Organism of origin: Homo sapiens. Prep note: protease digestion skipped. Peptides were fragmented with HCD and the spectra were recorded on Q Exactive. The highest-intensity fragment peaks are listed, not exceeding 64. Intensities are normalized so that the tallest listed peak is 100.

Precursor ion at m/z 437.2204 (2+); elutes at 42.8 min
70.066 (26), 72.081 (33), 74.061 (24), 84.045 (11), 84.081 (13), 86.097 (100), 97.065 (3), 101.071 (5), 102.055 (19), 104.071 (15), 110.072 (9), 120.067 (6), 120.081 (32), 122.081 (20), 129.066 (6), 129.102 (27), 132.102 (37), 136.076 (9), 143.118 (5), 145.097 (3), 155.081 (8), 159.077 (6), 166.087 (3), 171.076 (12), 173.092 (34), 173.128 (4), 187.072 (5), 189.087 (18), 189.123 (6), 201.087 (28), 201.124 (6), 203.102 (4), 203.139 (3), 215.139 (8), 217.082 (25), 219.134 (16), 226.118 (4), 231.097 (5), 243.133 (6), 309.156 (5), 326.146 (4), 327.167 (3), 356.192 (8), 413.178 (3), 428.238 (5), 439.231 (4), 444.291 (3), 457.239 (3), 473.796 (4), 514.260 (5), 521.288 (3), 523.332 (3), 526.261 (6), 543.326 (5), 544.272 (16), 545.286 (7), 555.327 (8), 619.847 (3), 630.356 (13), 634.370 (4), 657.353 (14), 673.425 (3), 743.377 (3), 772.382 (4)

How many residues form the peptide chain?
Residues: 8.

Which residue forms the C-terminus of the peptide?
That is leucine or isoleucine (L/I).

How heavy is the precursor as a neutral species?
Multiplying (m/z − 1.00728) by 2 gives a neutral mass of 872.426 Da.

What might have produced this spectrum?
TDISTHSL - 0.99

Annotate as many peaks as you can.
132.10 (y1) | 219.13 (y2) | 356.19 (y3) | 457.24 (y4) | 544.27 (y5) | 657.35 (y6) | 772.38 (y7) | 217.08 (b2) | 201.12 (y2-H2O) | 439.23 (y4-H2O) | 526.26 (y5-H2O) | 74.06 (a1) | 189.09 (a2) | 326.15 (int STH) | 413.18 (int STHS) | 86.10 (immonium L/I) | 110.07 (immonium H)

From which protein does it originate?
Dual E2 ubiquitin-conjugating enzyme/E3 ubiquitin-protein ligase BIRC6 (BIRC6, Q9NR09), residues 1835 to 1842.